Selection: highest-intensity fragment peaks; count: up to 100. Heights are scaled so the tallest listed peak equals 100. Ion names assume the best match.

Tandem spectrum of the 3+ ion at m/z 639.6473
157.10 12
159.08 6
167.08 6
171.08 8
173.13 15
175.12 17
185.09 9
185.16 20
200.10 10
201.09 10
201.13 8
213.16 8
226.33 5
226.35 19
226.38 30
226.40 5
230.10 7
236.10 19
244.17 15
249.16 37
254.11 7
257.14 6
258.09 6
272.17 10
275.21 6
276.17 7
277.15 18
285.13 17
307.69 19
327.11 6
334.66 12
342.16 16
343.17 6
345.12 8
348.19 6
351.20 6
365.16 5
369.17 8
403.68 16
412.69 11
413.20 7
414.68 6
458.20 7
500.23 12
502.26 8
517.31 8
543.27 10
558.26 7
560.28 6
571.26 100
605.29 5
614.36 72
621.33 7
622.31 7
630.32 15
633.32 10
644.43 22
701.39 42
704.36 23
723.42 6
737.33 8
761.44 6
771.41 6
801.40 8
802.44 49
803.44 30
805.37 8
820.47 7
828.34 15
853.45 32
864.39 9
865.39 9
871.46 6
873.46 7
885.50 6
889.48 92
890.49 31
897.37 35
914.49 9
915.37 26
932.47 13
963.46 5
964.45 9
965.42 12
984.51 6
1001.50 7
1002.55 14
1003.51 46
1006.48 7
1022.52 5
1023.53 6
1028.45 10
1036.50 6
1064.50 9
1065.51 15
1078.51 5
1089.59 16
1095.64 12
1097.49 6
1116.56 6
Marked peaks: 175.12: y1, 276.17: y2, 517.31: y4, 614.36: y5, 307.69: y5 2+, 701.39: y6, 351.20: y6 2+, 802.44: y7, 889.48: y8, 1002.55: y9, 1089.59: y10, 285.13: b2, 500.23: b4, 571.26: b5, 334.66: b6 2+, 828.34: b7, 414.68: b7 2+, 915.37: b8, 458.20: b8 2+, 1028.45: b9, 558.26: b10 2+, 871.46: y8-H2O, 897.37: b8-H2O, 1097.49: b10-H2O, 257.14: a2, 543.27: a5, 157.10: internal SP-CO, 167.08: internal SP-H2O, 173.13: internal SL-CO, 185.09: internal SP, 200.10: internal QA, 201.13: internal SL, 230.10: internal PC[+57.0215]-CO, 258.09: internal PC[+57.0215], 327.11: internal PC[+57.0215]S-H2O, 345.12: internal PC[+57.0215]S
Call: HFSQAPC[+57.0215]SLSTSPLQTR [99%]
Modified residues: carbamidomethylation on C7; Elemental formula: C81H129N25O27S; Intensity explained: 48%; Protein match: Unconventional myosin-XIX (MYO19, Q96H55); Position in protein: 839-855; Precursor neutral mass: 1915.920 Da; Stretches of unproven order: H1-F2, S3-Q4, L14-Q15
Likely interfering peptide: YLAEVAAGDDKK (2+), giving 275.21: y2, 277.15: b2, 348.19: b3, 633.32: y6, 704.36: y7, 932.47: y9, 1003.51: y10

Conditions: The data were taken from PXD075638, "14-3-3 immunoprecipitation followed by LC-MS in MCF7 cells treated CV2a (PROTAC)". Sample from Homo sapiens. Conditions of this sample: strain: MCF7; material: cells; extract: pan-14-3-3 immunoprecipitation. The peptides result from digestion with trypsin. Spectra were recorded on Orbitrap Exploris 480 using HCD fragmentation.